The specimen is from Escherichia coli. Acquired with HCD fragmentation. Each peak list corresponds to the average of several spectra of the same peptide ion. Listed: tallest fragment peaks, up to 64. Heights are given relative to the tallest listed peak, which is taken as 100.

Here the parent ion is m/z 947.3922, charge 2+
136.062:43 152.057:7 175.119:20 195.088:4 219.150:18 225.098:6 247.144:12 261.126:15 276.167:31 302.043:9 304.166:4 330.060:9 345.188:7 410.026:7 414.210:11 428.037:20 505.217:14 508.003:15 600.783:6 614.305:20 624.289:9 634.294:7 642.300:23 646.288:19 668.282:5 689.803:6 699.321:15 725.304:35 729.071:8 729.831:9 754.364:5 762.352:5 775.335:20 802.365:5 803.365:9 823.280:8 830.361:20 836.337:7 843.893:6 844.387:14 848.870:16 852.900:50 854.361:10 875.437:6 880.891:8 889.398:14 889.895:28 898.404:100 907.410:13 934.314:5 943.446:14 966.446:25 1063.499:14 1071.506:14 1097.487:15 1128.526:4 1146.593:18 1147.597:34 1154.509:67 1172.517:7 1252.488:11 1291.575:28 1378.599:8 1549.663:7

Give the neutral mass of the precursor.
Result 1892.770 Da; calc: (m/z − 1.00728) × 2.

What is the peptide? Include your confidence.
VFGNSHGMLQGYC(+57.02)S(+79.97)TR
Certainty: 90%
Close rivals: VFGNSHGMLQGYC(+57.02)ST(+79.97)R (10%)
The fragments leave the site open.

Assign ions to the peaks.
p-H3PO4²⁺: 898.404
y10-H3PO4: 1154.509
y6-H3PO4: 725.304
y2: 276.167
y8-H3PO4: 966.446
b6: 642.300
y14-H3PO4²⁺: 775.335
a6: 614.305
b8: 830.361
y1: 175.119
a2: 219.150
y15-H3PO4²⁺: 848.870
b7: 699.321
y9-H3PO4: 1097.487
b9: 943.446
b10: 1071.506
y4-H3PO4: 505.217
b2: 247.144
y10: 1252.488
b6-H2O: 624.289
y6: 823.280
y12-H3PO4: 1378.599
y3-H3PO4: 345.188
y14-H3PO4: 1549.663
y12-H3PO4²⁺: 689.803
int SH: 225.098
y5-H3PO4: 668.282
y7-NH3: 934.314
a8: 802.365
b11: 1128.526
b3: 304.166
int HG: 195.088

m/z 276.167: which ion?
m/z 276.167 is due to y2, that is, the last 2 residues (TR), charge 1+.

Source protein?
Metalloprotease PmbA (pmbA, P0AFK0), residues 171 to 186.

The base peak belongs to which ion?
That's p-H3PO4²⁺ at m/z 898.404, in other words the whole peptide after loss of phosphoric acid.